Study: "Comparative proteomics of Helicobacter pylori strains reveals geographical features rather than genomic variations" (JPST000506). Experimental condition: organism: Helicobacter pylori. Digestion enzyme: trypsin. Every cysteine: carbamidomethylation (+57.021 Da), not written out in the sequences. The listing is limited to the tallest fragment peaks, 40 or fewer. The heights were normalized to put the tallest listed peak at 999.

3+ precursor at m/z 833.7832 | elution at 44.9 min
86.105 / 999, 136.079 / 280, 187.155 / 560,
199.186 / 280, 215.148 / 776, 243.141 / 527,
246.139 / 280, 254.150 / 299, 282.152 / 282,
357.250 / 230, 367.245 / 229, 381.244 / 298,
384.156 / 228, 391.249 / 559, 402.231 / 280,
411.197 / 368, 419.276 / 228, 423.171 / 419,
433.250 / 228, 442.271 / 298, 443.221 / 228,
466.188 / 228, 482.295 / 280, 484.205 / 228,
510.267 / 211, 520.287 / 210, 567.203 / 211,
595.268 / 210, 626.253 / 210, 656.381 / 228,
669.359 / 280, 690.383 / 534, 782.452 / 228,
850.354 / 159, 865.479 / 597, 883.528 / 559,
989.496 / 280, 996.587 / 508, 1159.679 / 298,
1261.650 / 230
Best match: CLKPLGITLLEASNGLEGLEMLK
Reliability: high, 90%
PTMs: only the fixed ones
Calculated monoisotopic mass: 2498.3488 Da
Mass error: -8.4 ppm
Cleavages seen: 10 of 22
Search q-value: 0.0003
Stretches of unproven order: C1-K3, P4-G6, L10-E11, A12-N14, G15-E17, G18-L19, M21-K23
Annotation: 391.249 (y3) | 520.287 (y4) | 690.383 (y6) | 989.496 (y9) | 1261.650 (y12) | 402.231 (b3) | 669.359 (b6) | 782.452 (b7) | 883.528 (b8) | 442.271 (b8^2) | 996.587 (b9) | 865.479 (b8-18) | 433.250 (b8-18^2) | 482.295 (internal PLGIT)